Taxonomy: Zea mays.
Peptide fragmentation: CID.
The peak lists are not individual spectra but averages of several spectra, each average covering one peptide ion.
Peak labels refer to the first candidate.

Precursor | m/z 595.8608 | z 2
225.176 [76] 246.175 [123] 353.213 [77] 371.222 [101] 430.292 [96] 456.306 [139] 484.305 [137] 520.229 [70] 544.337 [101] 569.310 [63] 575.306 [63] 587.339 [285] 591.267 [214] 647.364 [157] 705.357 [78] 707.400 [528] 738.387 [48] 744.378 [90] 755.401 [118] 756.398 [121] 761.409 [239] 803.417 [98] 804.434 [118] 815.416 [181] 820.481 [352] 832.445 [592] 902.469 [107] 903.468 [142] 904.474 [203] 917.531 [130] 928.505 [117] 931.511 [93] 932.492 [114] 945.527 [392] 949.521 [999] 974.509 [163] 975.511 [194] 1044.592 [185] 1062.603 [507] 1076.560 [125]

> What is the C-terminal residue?
Lysine (K)

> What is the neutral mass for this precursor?
With 1.00728 as the proton mass, (m/z − 1.00728) × 2 = 1189.707 Da.

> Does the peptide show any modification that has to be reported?
Nope.

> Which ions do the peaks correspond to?
246.175	y2
353.213	b3-H2O
371.222	b3
430.292	y4
456.306	a4
484.305	b4
520.229	int(EIYN)
544.337	y5
587.339	p-NH3++
647.364	b5
707.400	y6
744.378	b6-NH3
761.409	b6
815.416	b7-NH3
820.481	y7
832.445	b7
917.531	a8
928.505	b8-NH3
931.511	y8-H2O
932.492	y8-NH3
945.527	b8
949.521	y8
1044.592	b9
1062.603	y9

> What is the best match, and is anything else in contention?
KLEIYNAIVK (prob. 99%)

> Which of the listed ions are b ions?
b3, b4, b5, b6, b7, b8 and b9.